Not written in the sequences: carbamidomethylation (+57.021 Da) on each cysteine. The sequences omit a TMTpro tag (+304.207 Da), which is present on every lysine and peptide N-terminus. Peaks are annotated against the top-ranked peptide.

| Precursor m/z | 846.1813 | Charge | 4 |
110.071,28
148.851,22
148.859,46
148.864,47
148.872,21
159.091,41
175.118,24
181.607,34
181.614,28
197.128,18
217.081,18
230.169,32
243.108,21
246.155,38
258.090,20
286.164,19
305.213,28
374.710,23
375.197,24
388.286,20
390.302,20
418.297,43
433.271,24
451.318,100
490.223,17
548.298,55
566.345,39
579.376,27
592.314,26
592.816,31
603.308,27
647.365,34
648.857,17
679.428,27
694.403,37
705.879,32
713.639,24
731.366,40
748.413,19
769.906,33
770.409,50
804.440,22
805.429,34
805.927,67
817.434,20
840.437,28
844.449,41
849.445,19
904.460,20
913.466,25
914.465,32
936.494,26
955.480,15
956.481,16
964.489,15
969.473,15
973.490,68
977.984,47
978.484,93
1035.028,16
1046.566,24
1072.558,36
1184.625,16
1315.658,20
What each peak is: [(175.118, "y1 +R"), (246.155, "y2 +A"), (375.197, "y3 +E"), (490.223, "y4 +D"), (603.308, "y5 +L"), (731.366, "y6 +Q"), (844.449, "y7 +L"), (973.490, "y8 +E"), (1072.558, "y9 +V"), (418.297, "b1 +I"), (804.440, "b4 +QEE"), (1046.566, "b6 +LE"), (592.314, "b7(2+) +H"), (648.857, "b8(2+) +L"), (705.879, "b9(2+) +N"), (769.906, "b10(2+) +Q"), (805.429, "b11(2+) +A"), (913.466, "b13(2+) +SE"), (977.984, "b14(2+) +E"), (955.480, "y8-18"), (904.460, "b13-18(2+)"), (969.473, "b14-17(2+)"), (390.302, "a1"), (110.071, "H immonium"), (305.213, "tag ion"), (592.816, "b7(2+) 13C"), (770.409, "b10(2+) 13C"), (805.927, "b11(2+) 13C"), (956.481, "y8-18 13C"), (978.484, "b14(2+) 13C")]
Ranked matches:
- IQEELEHLNQASEEINQVELQLDEAR [firm]
Mods: only the fixed ones
Molecular formula: C137[13C]7H234N38[15N]2O53
Share of listed intensity explained: 50%
Backbone bonds with an ion: 19 of 25
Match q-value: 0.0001
Protein's organism: Homo sapiens

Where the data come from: Source organism: Homo sapiens. Sample details: material: Merkel cell carcinoma cells. Enzymatic digestion was performed using trypsin. The measurements used Orbitrap Eclipse as the mass spectrometer and HCD for fragmentation.